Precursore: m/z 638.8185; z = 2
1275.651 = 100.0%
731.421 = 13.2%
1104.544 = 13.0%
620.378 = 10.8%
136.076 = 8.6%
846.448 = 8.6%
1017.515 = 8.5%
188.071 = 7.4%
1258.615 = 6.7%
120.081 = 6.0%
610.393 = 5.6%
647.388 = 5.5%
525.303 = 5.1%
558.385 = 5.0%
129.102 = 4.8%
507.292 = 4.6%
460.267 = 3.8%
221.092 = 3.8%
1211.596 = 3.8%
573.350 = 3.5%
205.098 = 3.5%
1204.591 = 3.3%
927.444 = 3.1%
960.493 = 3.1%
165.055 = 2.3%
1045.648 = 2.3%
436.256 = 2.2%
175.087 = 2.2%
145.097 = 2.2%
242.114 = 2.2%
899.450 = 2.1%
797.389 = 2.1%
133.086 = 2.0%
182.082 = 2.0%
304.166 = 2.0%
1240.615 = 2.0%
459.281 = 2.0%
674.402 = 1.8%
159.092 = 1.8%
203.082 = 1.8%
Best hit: ATSGNDGTIRVW
Confidence: 99%
Alternative assignments: nothing close
Elemental formula: C54H85N17O19
Calculated monoisotopic mass: 1275.6208 Da
Precursor mass error: +1.3 ppm
Protein's organism: Homo sapiens
Observed mass: 1275.622 Da
Identified fragments:
a2	145.097
Imm-W	159.092
y1	205.098
b3-H2O	242.114
y2	304.166
y3	460.267
y4	573.350
y5	674.402
y6	731.421
y7	846.448
y8	960.493
y9	1017.515
y10	1104.544

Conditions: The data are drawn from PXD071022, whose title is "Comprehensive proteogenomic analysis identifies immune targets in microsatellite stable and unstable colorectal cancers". The sample is from Homo sapiens. Experimental condition: material: primary tumor tissue (colon); clinical group: colorectal adenocarcinoma; extract: HLA class I peptides (W6/32 immunoprecipitation). The experiment did not involve protease digestion of the sample. For these measurements the instrument was Orbitrap Ascend.